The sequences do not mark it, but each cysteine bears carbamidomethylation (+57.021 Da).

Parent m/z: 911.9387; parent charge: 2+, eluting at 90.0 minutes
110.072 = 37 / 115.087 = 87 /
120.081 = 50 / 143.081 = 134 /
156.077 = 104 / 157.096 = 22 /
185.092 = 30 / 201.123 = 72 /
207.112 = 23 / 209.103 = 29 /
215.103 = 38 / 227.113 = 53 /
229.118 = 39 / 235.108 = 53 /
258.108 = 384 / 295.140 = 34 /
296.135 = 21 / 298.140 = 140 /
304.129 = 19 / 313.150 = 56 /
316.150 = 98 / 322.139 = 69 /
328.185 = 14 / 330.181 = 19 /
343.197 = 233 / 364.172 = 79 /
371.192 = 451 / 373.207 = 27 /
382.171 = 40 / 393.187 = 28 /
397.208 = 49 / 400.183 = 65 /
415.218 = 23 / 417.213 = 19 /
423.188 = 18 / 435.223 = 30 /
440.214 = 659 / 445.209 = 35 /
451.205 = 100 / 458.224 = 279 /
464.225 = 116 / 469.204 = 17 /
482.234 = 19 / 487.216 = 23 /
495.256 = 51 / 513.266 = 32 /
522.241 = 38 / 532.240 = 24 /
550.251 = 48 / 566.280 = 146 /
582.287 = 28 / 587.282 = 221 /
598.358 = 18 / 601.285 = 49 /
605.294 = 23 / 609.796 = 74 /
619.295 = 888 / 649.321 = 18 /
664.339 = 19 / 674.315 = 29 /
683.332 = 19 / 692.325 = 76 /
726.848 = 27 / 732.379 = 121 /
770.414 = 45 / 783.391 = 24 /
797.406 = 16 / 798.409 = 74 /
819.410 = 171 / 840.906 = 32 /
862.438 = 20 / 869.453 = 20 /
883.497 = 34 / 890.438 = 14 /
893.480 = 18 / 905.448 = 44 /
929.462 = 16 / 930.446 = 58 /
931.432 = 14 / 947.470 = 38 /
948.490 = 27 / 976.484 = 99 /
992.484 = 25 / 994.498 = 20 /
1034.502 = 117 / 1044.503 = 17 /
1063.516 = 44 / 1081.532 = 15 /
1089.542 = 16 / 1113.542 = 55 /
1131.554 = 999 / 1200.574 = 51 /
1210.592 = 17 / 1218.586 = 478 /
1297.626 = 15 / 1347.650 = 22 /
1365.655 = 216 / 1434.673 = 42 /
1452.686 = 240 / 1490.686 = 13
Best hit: (+43.01)-VDLSFSPSQSLPASHAH
Confidence: very strong
Could also be: none found
Modified residues: carbamylation on the N-terminus
Chemical formula: C79H119N23O27
Calculated monoisotopic mass: 1821.8646 Da
Error: -0.9 ppm
Explained intensity: 87%
Cleavages seen: 16 of 16
Protein's organism: Homo sapiens
Neutral mass: 1821.863 Da
Order not fixed by the main ion series: none
Matched peaks: 156.077 y1, 227.113 y2, 364.172 y3, 451.205 y4, 522.241 y5, 619.295 y6, 732.379 y7, 819.410 y8, 947.470 y9, 1034.502 y10, 1131.554 y11, 566.280 y11 2+, 1218.586 y12, 609.796 y12 2+, 1365.655 y13, 683.332 y13 2+, 1452.686 y14, 726.848 y14 2+, 783.391 y15 2+, 840.906 y16 2+, 143.081 b1, 258.108 b2, 371.192 b3, 458.224 b4, 605.294 b5, 692.325 b6, 209.103 y2-H2O, 601.285 y6-H2O, 929.462 y9-H2O, 930.446 y9-NH3, 1113.542 y11-H2O, 1200.574 y12-H2O, 1347.650 y13-H2O, 1434.673 y14-H2O, 440.214 b4-H2O, 587.282 b5-H2O, 674.315 b6-H2O, 115.087 a1, 343.197 a3, 157.096 SP-CO internal, 185.092 SP internal, 201.123 LS internal, 207.112 SF-CO internal, 229.118 DL internal, 235.108 SF internal, 295.140 PSQ-H2O internal, 296.135 ASH internal, 298.140 DLS-H2O internal, 304.129 SFS-H2O internal, 313.150 PSQ internal, 316.150 DLS internal, 322.139 SFS internal, 393.187 PASH internal, 400.183 SPSQ internal, 435.223 LSFS internal, 464.225 PASHA internal, 513.266 PSQSL internal, 110.072 imm. H, 120.081 imm. F

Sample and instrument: Taxon: Homo sapiens. Fragmentation by HCD.